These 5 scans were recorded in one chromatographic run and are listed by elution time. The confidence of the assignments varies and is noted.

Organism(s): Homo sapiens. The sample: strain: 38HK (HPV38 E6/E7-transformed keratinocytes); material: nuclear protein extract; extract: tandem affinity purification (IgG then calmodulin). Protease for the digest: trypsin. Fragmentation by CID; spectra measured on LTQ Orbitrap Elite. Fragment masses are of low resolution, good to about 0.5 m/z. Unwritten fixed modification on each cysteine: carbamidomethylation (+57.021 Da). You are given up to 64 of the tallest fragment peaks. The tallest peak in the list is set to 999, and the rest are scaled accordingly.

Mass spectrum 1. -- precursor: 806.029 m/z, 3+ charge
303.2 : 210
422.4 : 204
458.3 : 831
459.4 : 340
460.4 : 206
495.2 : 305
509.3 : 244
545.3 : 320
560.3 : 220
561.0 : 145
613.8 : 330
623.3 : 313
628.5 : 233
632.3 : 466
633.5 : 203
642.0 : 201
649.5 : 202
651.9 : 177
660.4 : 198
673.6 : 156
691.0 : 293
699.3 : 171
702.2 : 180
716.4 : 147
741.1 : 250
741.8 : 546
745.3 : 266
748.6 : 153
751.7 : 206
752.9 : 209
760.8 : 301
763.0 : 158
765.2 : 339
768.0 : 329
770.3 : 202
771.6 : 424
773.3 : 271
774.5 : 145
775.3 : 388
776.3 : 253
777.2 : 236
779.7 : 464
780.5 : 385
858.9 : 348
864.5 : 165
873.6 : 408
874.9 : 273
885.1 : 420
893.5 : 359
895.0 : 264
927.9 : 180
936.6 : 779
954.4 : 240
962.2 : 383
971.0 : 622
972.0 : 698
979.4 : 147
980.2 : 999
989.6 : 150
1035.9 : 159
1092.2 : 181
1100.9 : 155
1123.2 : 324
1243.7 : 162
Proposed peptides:
#1 HAETSSGGQ(+0.98)AASSQEQARSSPGER, probability 60%
#2 HAETSSGGQAASSQEQ(+0.98)ARSSPGER, probability 5%
#3 HAETSSGGQAASSQ(+0.98)EQARSSPGER, probability 5%
#4 something unlisted, probability 30%
The fragments leave the site open.
Measured neutral mass: 2415.065 Da
Ions assigned (first sequence):
303.2 : 210 unknown
422.4 : 204 unknown
458.3 : 831 y_4
459.4 : 340 y_4 13C
460.4 : 206 unknown
495.2 : 305 unknown
509.3 : 244 unknown
545.3 : 320 y_5
560.3 : 220 unknown
561.0 : 145 unknown
613.8 : 330 unknown
623.3 : 313 unknown
628.5 : 233 unknown
632.3 : 466 y_6
633.5 : 203 y_6 13C
642.0 : 201 b_14-H2O++
649.5 : 202 unknown
651.9 : 177 unknown
660.4 : 198 unknown
673.6 : 156 unknown
691.0 : 293 unknown
699.3 : 171 unknown
702.2 : 180 unknown
716.4 : 147 unknown
741.1 : 250 unknown
741.8 : 546 unknown
745.3 : 266 y_14++
748.6 : 153 unknown
751.7 : 206 unknown
752.9 : 209 unknown
760.8 : 301 unknown
763.0 : 158 unknown
765.2 : 339 unknown
768.0 : 329 unknown
770.3 : 202 b_16-H2O++ or y_7-H2O
771.6 : 424 unknown
773.3 : 271 unknown
774.5 : 145 unknown
775.3 : 388 unknown
776.3 : 253 unknown
777.2 : 236 unknown
779.7 : 464 b_16++
780.5 : 385 unknown
858.9 : 348 unknown
864.5 : 165 unknown
873.6 : 408 unknown
874.9 : 273 unknown
885.1 : 420 unknown
893.5 : 359 unknown
895.0 : 264 unknown
927.9 : 180 unknown
936.6 : 779 b_19++
954.4 : 240 unknown
962.2 : 383 unknown
971.0 : 622 unknown
972.0 : 698 unknown
979.4 : 147 unknown
980.2 : 999 b_20++
989.6 : 150 y_20++
1035.9 : 159 unknown
1092.2 : 181 unknown
1100.9 : 155 unknown
1123.2 : 324 unknown
1243.7 : 162 unknown

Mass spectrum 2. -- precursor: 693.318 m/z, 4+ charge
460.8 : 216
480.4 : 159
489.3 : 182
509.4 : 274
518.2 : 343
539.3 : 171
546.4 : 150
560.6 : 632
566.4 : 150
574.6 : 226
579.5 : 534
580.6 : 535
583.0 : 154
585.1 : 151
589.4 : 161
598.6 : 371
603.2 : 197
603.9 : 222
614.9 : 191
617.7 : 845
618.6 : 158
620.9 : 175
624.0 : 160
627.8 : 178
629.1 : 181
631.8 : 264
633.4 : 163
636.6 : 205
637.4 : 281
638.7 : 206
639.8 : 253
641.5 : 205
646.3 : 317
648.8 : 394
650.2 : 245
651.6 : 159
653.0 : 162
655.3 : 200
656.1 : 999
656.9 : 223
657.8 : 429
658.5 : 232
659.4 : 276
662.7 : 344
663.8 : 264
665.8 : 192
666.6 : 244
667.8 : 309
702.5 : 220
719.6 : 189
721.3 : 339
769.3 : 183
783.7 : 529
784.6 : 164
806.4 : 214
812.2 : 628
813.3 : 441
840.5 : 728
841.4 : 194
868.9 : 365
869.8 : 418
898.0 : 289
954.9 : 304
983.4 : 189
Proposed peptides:
#1 HYSSSR(+0.98)SGGGGGGGGCGGGGGVSSLRISSSK, probability 40%
#2 something unlisted, probability 60%
Measured neutral mass: 2769.243 Da
Ions assigned:
460.8 : 216 b_9++
480.4 : 159 unknown
489.3 : 182 b_10++
509.4 : 274 unknown
518.2 : 343 unknown
539.3 : 171 unknown
546.4 : 150 b_12++
560.6 : 632 unknown
566.4 : 150 unknown
574.6 : 226 unknown
579.5 : 534 unknown
580.6 : 535 unknown
583.0 : 154 unknown
585.1 : 151 unknown
589.4 : 161 unknown
598.6 : 371 unknown
603.2 : 197 unknown
603.9 : 222 unknown
614.9 : 191 unknown
617.7 : 845 unknown
618.6 : 158 unknown
620.9 : 175 unknown
624.0 : 160 unknown
627.8 : 178 unknown
629.1 : 181 unknown
631.8 : 264 b_15++
633.4 : 163 unknown
636.6 : 205 unknown
637.4 : 281 unknown
638.7 : 206 unknown
639.8 : 253 unknown
641.5 : 205 unknown
646.3 : 317 unknown
648.8 : 394 unknown
650.2 : 245 unknown
651.6 : 159 unknown
653.0 : 162 unknown
655.3 : 200 unknown
656.1 : 999 unknown
656.9 : 223 unknown
657.8 : 429 unknown
658.5 : 232 unknown
659.4 : 276 unknown
662.7 : 344 unknown
663.8 : 264 unknown
665.8 : 192 unknown
666.6 : 244 unknown
667.8 : 309 unknown
702.5 : 220 unknown
719.6 : 189 unknown
721.3 : 339 unknown
769.3 : 183 unknown
783.7 : 529 y_17++
784.6 : 164 unknown
806.4 : 214 b_7
812.2 : 628 y_18++
813.3 : 441 unknown
840.5 : 728 y_19++
841.4 : 194 unknown
868.9 : 365 y_20++
869.8 : 418 unknown
898.0 : 289 unknown
954.9 : 304 y_23++
983.4 : 189 unknown

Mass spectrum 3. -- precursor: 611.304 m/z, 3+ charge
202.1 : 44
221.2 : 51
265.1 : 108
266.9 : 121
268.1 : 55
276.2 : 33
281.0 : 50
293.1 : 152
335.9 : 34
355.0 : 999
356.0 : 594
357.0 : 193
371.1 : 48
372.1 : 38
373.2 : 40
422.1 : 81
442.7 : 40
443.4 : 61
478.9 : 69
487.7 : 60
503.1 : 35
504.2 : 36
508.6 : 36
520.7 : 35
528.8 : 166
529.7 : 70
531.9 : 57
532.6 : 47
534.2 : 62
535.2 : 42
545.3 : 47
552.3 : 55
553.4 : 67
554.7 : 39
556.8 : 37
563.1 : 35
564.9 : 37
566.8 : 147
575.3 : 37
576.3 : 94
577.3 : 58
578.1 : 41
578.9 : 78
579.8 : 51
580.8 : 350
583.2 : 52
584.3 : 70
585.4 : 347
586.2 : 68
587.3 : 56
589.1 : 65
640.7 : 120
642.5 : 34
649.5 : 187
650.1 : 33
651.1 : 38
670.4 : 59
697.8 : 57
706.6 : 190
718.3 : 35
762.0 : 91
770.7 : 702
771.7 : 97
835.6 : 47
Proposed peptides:
#1 YEELQITAGR(+0.98)HGDSVR, probability 90%
Measured neutral mass: 1830.890 Da
Ions assigned:
202.1 : 44 unknown
221.2 : 51 unknown
265.1 : 108 a_2
266.9 : 121 unknown
268.1 : 55 unknown
276.2 : 33 unknown
281.0 : 50 unknown
293.1 : 152 b_2
335.9 : 34 unknown
355.0 : 999 unknown
356.0 : 594 unknown
357.0 : 193 unknown
371.1 : 48 unknown
372.1 : 38 unknown
373.2 : 40 unknown
422.1 : 81 b_3
442.7 : 40 unknown
443.4 : 61 unknown
478.9 : 69 unknown
487.7 : 60 unknown
503.1 : 35 unknown
504.2 : 36 unknown
508.6 : 36 unknown
520.7 : 35 unknown
528.8 : 166 y_10++
529.7 : 70 unknown
531.9 : 57 unknown
532.6 : 47 unknown
534.2 : 62 unknown
535.2 : 42 unknown
545.3 : 47 unknown
552.3 : 55 unknown
553.4 : 67 unknown
554.7 : 39 unknown
556.8 : 37 unknown
563.1 : 35 unknown
564.9 : 37 unknown
566.8 : 147 unknown
575.3 : 37 unknown
576.3 : 94 y_11-H2O++
577.3 : 58 unknown
578.1 : 41 unknown
578.9 : 78 unknown
579.8 : 51 unknown
580.8 : 350 unknown
583.2 : 52 unknown
584.3 : 70 unknown
585.4 : 347 y_11++
586.2 : 68 unknown
587.3 : 56 unknown
589.1 : 65 unknown
640.7 : 120 unknown
642.5 : 34 unknown
649.5 : 187 y_12++
650.1 : 33 unknown
651.1 : 38 unknown
670.4 : 59 y_6
697.8 : 57 unknown
706.6 : 190 unknown
718.3 : 35 unknown
762.0 : 91 unknown
770.7 : 702 y_14++
771.7 : 97 unknown
835.6 : 47 unknown

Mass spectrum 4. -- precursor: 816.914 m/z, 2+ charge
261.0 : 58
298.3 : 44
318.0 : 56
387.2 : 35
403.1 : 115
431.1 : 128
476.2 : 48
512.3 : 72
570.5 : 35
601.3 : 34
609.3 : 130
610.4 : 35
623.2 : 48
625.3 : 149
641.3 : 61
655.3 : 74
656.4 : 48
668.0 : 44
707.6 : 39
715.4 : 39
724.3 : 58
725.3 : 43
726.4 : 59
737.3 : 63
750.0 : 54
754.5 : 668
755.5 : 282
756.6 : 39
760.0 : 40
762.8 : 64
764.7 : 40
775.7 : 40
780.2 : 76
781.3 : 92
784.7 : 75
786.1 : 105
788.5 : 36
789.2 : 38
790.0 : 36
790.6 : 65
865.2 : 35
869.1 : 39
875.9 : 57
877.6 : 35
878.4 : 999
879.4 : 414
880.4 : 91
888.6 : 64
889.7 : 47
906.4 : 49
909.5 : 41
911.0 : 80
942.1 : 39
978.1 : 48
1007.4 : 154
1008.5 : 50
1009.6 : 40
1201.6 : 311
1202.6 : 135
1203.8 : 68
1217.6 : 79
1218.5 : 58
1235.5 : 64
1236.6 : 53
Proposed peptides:
#1 AILVDLEPGTM(+15.99)DSVR via the M+1 peak, probability 90%
Measured neutral mass: 1631.813 Da (M+1 peak)
Ions assigned:
261.0 : 58 unknown
298.3 : 44 b_3
318.0 : 56 unknown
387.2 : 35 unknown
403.1 : 115 unknown
431.1 : 128 y_8-H2O++ or y_8-NH3++
476.2 : 48 y_4
512.3 : 72 b_5
570.5 : 35 unknown
601.3 : 34 unknown
609.3 : 130 y_11-H2O++
610.4 : 35 unknown
623.2 : 48 y_5
625.3 : 149 b_6
641.3 : 61 unknown
655.3 : 74 unknown
656.4 : 48 unknown
668.0 : 44 unknown
707.6 : 39 unknown
715.4 : 39 unknown
724.3 : 58 y_6
725.3 : 43 unknown
726.4 : 59 a_7
737.3 : 63 unknown
750.0 : 54 unknown
754.5 : 668 b_7
755.5 : 282 b_7 13C
756.6 : 39 unknown
760.0 : 40 unknown
762.8 : 64 unknown
764.7 : 40 unknown
775.7 : 40 unknown
780.2 : 76 unknown
781.3 : 92 y_7
784.7 : 75 unknown
786.1 : 105 unknown
788.5 : 36 unknown
789.2 : 38 unknown
790.0 : 36 unknown
790.6 : 65 unknown
865.2 : 35 unknown
869.1 : 39 unknown
875.9 : 57 unknown
877.6 : 35 unknown
878.4 : 999 y_8
879.4 : 414 y_8 13C
880.4 : 91 unknown
888.6 : 64 unknown
889.7 : 47 unknown
906.4 : 49 unknown
909.5 : 41 unknown
911.0 : 80 unknown
942.1 : 39 unknown
978.1 : 48 unknown
1007.4 : 154 y_9
1008.5 : 50 y_9 13C
1009.6 : 40 unknown
1201.6 : 311 unknown
1202.6 : 135 unknown
1203.8 : 68 unknown
1217.6 : 79 y_11-H2O
1218.5 : 58 unknown
1235.5 : 64 y_11
1236.6 : 53 y_11 13C

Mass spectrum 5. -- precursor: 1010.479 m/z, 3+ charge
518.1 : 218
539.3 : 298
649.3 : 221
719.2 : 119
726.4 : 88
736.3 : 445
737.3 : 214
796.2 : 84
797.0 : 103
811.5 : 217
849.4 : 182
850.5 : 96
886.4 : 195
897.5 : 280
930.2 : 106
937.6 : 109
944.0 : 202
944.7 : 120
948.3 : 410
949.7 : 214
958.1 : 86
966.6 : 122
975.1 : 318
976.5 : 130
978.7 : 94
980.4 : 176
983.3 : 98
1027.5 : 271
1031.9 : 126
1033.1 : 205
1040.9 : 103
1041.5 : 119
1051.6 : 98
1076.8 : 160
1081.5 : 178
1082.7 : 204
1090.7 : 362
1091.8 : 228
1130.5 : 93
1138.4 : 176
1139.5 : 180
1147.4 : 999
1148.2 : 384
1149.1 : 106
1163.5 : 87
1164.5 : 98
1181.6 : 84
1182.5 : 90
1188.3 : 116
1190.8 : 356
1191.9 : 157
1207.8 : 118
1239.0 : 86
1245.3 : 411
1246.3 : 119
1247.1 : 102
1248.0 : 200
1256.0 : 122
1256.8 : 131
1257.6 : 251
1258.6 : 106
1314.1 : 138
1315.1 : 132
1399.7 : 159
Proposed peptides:
#1 HLNEEELGQLQTQASDTSVVLSMDNNR via the M+1 peak, probability 60%
#2 HLN(+0.98)EEELGQLQTQASDTSVVLSMDNNR, probability 10%
#3 HLNEEELGQ(+0.98)LQTQASDTSVVLSMDNNR, probability 10%
#4 something unlisted, probability 20%
Measured neutral mass: 3028.415 Da (M+1 peak)
Ions assigned (first sequence):
518.1 : 218 y_4
539.3 : 298 unknown
649.3 : 221 y_5
719.2 : 119 y_6-NH3 or y_13++
726.4 : 88 unknown
736.3 : 445 y_6
737.3 : 214 y_6 13C
796.2 : 84 unknown
797.0 : 103 unknown
811.5 : 217 unknown
849.4 : 182 y_7
850.5 : 96 y_7 13C
886.4 : 195 unknown
897.5 : 280 b_16++
930.2 : 106 unknown
937.6 : 109 unknown
944.0 : 202 unknown
944.7 : 120 unknown
948.3 : 410 y_8 or b_17++
949.7 : 214 unknown
958.1 : 86 unknown
966.6 : 122 unknown
975.1 : 318 unknown
976.5 : 130 unknown
978.7 : 94 unknown
980.4 : 176 unknown
983.3 : 98 unknown
1027.5 : 271 unknown
1031.9 : 126 unknown
1033.1 : 205 unknown
1040.9 : 103 b_19++
1041.5 : 119 unknown
1051.6 : 98 unknown
1076.8 : 160 unknown
1081.5 : 178 unknown
1082.7 : 204 y_20++
1090.7 : 362 b_20++
1091.8 : 228 unknown
1130.5 : 93 unknown
1138.4 : 176 unknown
1139.5 : 180 unknown
1147.4 : 999 b_21++
1148.2 : 384 unknown
1149.1 : 106 unknown
1163.5 : 87 b_10
1164.5 : 98 unknown
1181.6 : 84 unknown
1182.5 : 90 unknown
1188.3 : 116 unknown
1190.8 : 356 b_22++
1191.9 : 157 unknown
1207.8 : 118 unknown
1239.0 : 86 unknown
1245.3 : 411 unknown
1246.3 : 119 unknown
1247.1 : 102 unknown
1248.0 : 200 unknown
1256.0 : 122 b_23++
1256.8 : 131 unknown
1257.6 : 251 unknown
1258.6 : 106 unknown
1314.1 : 138 unknown
1315.1 : 132 unknown
1399.7 : 159 unknown